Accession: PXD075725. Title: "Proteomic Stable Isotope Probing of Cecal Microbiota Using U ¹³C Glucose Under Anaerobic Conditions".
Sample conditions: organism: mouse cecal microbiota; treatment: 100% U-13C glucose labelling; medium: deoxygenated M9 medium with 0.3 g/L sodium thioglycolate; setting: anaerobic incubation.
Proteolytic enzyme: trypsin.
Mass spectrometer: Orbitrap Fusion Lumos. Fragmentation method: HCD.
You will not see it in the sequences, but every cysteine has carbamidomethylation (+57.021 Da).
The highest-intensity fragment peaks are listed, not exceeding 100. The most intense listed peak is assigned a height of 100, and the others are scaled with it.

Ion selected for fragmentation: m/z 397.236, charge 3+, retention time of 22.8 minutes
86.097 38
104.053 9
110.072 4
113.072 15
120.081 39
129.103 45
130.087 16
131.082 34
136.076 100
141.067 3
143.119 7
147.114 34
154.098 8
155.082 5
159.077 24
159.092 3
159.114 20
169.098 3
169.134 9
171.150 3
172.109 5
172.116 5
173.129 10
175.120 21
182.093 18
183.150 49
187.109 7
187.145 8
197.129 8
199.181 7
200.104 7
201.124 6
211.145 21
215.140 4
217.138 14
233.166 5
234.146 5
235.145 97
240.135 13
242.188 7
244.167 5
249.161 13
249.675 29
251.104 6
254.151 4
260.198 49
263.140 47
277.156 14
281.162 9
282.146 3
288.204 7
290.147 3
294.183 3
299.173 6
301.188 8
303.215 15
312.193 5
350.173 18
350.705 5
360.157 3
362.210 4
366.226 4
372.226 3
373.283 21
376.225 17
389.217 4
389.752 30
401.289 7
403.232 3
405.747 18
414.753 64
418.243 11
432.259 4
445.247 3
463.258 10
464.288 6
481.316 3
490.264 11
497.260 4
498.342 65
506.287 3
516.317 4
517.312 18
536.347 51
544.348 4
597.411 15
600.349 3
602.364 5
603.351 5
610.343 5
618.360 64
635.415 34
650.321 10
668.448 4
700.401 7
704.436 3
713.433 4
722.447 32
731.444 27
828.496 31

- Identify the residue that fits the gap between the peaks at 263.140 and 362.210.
  A difference of 99.070 is observed; it matches valine (V), residue mass 99.068.

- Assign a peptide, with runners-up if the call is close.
  VYVPLTVDRK
Estimated confidence: 0.99

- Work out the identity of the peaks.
  immonium L/I 86.10; y1-H2O 129.10; y1-NH3 130.09; immonium Y 136.08; y1 147.11; a2 235.15; b2 263.14; PLT-H2O internal 294.18; y2 303.22; PLT internal 312.19; b3 362.21; y6++ 366.23; y7-H2O++ 405.75; y7++ 414.75; y3 418.24; y8++ 464.29; y4 517.31; y5-H2O 600.35; y5 618.36; y6-H2O 713.43; y6 731.44; y7 828.50

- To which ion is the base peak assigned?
  Ion: immonium Y. m/z: 136.076. Corresponds to the immonium ion of tyrosine.

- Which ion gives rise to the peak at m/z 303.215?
  The signal at m/z 303.215 is annotated y2: the last 2 residues (RK), charge 1+.

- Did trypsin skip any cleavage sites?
  1 (after R9).